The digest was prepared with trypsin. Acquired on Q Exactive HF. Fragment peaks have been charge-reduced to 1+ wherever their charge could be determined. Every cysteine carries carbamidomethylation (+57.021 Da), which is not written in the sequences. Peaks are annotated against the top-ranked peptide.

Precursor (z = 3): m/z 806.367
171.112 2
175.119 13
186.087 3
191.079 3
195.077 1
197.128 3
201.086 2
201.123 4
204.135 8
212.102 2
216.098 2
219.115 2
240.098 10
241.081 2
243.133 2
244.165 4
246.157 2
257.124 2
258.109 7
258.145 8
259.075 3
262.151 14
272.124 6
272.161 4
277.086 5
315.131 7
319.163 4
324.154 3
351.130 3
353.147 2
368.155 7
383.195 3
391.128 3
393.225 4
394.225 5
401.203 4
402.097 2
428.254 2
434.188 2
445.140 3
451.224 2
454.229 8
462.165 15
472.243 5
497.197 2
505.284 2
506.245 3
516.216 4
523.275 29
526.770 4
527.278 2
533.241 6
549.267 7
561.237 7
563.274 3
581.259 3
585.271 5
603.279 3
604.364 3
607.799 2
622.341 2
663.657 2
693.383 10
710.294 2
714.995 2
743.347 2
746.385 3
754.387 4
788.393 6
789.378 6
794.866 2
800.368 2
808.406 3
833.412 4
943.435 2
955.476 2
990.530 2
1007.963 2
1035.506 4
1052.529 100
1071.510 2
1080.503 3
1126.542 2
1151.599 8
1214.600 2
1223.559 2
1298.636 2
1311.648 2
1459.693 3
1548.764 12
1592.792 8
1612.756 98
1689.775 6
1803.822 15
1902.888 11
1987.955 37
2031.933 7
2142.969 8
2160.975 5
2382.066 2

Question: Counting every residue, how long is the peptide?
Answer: Length: 20 residues.

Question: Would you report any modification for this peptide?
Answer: Modifications to report: none.

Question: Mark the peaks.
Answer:
- 204.135: y(2)
- 240.098: b(2)-H2O
- 241.081: b(2)-NH3
- 258.109: b(2)
- 319.163: y(3)
- 368.155: b(3)-H2O
- 434.188: y(4)
- 497.197: b(4)-H2O
- 581.259: y(5)
- 603.279: y(10)-H2O^2+
- 794.866: y(13)^2+
- 800.368: p-H2O^3+
- 943.435: y(16)-NH3^2+
- 1007.963: y(17)-NH3^2+
- 1080.503: y(18)^2+
- 1223.559: y(10)
- 1459.693: y(12)
- 1689.775: y(14)
- 1803.822: y(15)
- 1902.888: y(16)
- 2031.933: y(17)
- 2142.969: y(18)-NH3

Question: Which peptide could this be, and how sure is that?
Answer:
  EQQEVNTEVHREEVEFDDGK | confident, 99%

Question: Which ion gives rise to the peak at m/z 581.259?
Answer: It is y(5) at m/z 581.259: the last 5 residues (FDDGK), charge 1+.